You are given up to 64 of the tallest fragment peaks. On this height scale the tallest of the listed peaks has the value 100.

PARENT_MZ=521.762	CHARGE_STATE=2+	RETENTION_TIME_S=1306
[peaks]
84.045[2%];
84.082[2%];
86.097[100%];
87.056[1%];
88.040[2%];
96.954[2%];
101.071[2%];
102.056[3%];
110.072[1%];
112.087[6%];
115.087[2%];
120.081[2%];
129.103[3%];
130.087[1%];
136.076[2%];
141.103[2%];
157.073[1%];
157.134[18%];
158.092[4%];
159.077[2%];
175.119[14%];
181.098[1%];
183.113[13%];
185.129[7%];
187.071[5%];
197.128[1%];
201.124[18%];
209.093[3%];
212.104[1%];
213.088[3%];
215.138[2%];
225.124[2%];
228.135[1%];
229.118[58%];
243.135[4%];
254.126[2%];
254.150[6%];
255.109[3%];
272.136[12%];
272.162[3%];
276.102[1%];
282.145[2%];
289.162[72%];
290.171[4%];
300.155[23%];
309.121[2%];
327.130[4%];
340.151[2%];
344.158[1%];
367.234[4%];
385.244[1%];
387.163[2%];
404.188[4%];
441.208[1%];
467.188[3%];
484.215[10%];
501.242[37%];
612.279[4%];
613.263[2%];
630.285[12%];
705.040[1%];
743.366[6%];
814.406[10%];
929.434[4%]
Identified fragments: {"y1": 175.12, "y2": 289.16, "y3": 404.19, "y4": 501.24, "y5": 630.29, "y6": 743.37, "y7": 814.41, "y8": 929.43, "b2": 229.12, "b3": 300.16, "y1-NH3": 158.09, "y2-NH3": 272.14, "y3-NH3": 387.16, "y4-NH3": 484.22, "y5-H2O": 612.28, "y5-NH3": 613.26, "b3-H2O": 282.15, "a2": 201.12, "a3": 272.16, "int(AL-CO)": 157.13, "int(DA-CO)": 159.08, "int(AL)": 185.13, "int(DA)": 187.07, "int(PD)": 213.09, "int(LE-CO)": 215.14, "int(LE-H2O)": 225.12, "int(LE)": 243.14, "int(PDN)": 327.13, "immonium E-H2O": 84.05, "immonium L/I": 86.10, "immonium N": 87.06, "immonium D": 88.04, "immonium E": 102.06, "immonium R-NH3": 112.09}
Putative IDs: {"LDALEPDNR": "99%"}
Share of listed intensity explained: 86% | Bond coverage: 8 of 8 | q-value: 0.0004 | Observed mass: 1041.509 Da

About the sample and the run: The digest was prepared with trypsin. The method of fragmentation was HCD.